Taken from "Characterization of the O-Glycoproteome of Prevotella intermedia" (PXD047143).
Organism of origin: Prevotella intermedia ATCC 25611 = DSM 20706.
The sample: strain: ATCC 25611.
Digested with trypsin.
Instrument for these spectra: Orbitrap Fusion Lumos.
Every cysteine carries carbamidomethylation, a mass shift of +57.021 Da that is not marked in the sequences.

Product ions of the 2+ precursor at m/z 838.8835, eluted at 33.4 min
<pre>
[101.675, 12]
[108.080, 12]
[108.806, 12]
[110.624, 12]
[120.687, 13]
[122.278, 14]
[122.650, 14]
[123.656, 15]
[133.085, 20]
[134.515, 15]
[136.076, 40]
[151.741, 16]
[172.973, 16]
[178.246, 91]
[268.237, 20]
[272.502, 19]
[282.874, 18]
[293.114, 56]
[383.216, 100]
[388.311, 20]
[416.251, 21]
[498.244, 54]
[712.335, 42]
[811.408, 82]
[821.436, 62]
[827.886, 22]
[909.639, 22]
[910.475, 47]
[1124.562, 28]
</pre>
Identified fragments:
m/z 136.08: imm(Y)
m/z 293.11: b2
m/z 383.22: y3
m/z 498.24: y4
m/z 712.34: y6
m/z 811.41: y7
m/z 910.48: y8
m/z 1124.56: y10
Proposed peptide: YEMEDVVVVDDHAR
Probability: 99%
Molecular formula: C71H109N19O26S | Explained intensity: 49% | Bond coverage: 7 of 13 | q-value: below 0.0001 | From protein: succinate dehydrogenase (sdhA, A0A0S3UKA6) | Order not shown by the fragments: Y1-E2, M3-E4, D5-V6, V9-D10, H12-R14